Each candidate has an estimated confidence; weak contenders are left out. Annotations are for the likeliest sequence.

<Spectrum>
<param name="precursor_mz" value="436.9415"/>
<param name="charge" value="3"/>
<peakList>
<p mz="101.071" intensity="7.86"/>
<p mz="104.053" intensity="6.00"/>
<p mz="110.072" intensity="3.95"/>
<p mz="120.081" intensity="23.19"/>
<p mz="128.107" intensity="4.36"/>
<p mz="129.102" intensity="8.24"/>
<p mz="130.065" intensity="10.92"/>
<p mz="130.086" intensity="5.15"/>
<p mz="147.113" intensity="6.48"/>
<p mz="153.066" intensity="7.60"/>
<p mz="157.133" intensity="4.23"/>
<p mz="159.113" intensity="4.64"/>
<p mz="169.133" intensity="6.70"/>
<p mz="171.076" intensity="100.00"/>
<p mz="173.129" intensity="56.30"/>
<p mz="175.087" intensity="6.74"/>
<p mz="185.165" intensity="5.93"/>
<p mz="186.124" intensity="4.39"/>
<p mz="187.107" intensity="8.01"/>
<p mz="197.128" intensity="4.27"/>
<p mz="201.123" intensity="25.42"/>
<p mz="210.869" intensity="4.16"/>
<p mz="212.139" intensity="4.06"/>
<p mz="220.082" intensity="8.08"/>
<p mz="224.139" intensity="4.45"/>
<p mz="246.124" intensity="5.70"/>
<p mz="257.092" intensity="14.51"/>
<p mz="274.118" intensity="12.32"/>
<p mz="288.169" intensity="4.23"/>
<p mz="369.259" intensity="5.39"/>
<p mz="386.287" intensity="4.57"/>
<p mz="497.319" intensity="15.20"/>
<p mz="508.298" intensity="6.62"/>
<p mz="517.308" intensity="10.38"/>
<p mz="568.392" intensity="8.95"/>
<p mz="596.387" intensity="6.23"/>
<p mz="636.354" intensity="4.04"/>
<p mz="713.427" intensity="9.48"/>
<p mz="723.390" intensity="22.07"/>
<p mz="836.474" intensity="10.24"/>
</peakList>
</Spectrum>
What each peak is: 517.308 y5; 713.427 y7 +PV; 369.259 b3 +RVL; 497.319 b4 +Q; 596.387 b5 +V; 120.081 b2-NH3++; 568.392 a5; 101.071 immonium Q
Ranking:
#1 RVLQVPVTAGIR (probable, 90%)
Mass error: -0.8 ppm
Explained intensity: 18%
Organism: Bacillus subtilis
Observed mass: 1307.803 Da

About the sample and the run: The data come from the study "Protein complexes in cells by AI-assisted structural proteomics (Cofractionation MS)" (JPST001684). Organism: Bacillus subtilis subsp. subtilis str. 168. Sample conditions: strain: 168. Digest: trypsin. Run on Q Exactive.